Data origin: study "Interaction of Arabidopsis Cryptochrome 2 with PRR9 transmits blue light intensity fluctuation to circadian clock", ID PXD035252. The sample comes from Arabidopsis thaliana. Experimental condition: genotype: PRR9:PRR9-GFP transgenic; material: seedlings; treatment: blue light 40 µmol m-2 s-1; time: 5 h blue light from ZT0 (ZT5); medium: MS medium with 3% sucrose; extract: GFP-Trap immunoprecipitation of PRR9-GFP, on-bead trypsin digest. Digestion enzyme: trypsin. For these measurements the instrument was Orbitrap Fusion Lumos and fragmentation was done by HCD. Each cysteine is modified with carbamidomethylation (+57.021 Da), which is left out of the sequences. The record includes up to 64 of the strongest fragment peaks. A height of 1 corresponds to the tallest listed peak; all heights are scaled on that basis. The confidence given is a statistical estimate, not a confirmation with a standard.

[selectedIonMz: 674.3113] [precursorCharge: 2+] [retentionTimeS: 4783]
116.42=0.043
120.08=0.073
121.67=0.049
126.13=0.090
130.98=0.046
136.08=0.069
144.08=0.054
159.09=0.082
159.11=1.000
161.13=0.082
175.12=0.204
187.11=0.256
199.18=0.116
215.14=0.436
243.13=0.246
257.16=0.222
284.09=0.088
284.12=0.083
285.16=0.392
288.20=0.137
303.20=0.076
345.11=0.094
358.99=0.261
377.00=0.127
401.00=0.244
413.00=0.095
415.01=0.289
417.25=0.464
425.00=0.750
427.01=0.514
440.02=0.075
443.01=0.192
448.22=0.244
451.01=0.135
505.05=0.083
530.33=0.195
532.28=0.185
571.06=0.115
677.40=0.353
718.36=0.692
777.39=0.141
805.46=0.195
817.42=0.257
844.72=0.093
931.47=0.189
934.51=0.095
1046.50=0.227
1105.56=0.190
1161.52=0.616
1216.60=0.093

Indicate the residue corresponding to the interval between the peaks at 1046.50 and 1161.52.
That is a gap of 115.02, so it matches aspartate (D) (residue mass 115.03).

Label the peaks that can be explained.
175.12 -> y1 +R | 288.20 -> y2 +I | 417.25 -> y3 +E | 532.28 -> y4 +D | 718.36 -> y5 +W | 817.42 -> y6 +V | 931.47 -> y7 +N | 1046.50 -> y8 +D | 1161.52 -> y9 +D | 187.11 -> b2 +SV | 284.12 -> b3-H2O | 159.11 -> a2 | 345.11 -> internal DDN | 159.09 -> W immonium

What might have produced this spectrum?
SVDDNVWDEIR, high, 99%

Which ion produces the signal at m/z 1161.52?
The ion at m/z 1161.52 is y9, corresponding to the last 9 residues (DDNVWDEIR), charge 1+.

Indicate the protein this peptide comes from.
Uncharacterized protein F14G9.10 (F14G9.10, Q9C7K4), residues 634 to 644; it is shared, with other genes numbering 4.

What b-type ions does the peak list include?
b2.

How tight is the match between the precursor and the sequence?
By calculation the m/z is 674.3124, which means an error of -1.6 ppm.